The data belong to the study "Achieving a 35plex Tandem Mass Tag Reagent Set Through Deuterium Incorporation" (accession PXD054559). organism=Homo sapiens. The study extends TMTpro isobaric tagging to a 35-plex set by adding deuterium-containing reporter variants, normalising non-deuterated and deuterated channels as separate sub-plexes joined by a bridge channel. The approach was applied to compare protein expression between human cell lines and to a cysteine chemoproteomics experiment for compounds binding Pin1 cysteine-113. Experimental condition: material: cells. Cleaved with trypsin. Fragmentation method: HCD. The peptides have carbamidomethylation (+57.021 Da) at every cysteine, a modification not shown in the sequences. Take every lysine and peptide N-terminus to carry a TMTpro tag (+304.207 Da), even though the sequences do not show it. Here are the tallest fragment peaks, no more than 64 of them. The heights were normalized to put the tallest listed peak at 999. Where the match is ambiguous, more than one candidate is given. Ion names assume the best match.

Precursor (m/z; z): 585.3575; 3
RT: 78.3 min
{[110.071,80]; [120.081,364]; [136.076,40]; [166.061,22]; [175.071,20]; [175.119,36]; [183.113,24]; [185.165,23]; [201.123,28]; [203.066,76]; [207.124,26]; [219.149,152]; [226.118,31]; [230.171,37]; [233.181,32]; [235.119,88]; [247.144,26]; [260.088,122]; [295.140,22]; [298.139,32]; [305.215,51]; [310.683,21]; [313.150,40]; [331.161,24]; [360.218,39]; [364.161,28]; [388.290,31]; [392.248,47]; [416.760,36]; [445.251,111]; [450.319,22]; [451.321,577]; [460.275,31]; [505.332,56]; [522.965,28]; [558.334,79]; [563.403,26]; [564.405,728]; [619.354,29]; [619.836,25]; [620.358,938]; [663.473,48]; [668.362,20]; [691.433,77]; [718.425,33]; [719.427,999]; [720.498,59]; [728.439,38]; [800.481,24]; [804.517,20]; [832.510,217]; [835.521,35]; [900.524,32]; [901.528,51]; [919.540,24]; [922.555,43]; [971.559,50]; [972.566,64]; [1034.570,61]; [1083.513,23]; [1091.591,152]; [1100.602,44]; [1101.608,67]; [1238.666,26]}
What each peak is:
  175.071 SD-CO internal
  183.113 LS-H2O internal
  201.123 LS internal
  203.066 SD internal
  260.088 SDG internal
  305.215 whole tag
  392.248 b1
  451.321 y1
  505.332 b2
  564.405 y2
  620.358 b3
  663.473 y3
  691.433 a4
  719.427 b4
  720.498 y4
  804.517 a5
  832.510 b5
  835.521 y5
  901.528 b6-H2O
  919.540 b6
  922.555 y6
  1034.570 b7
  1091.591 b8
Plausible peptides:
* SLDVLSDGVLK, 0.99
PTMs: only the fixed ones | Molecular formula: C66[13C]14H138N14[15N]4O24 | Share of listed intensity explained: 69% | Source protein: Inhibitor of Bruton tyrosine kinase (IBTK, Q9P2D0) | Organism: Homo sapiens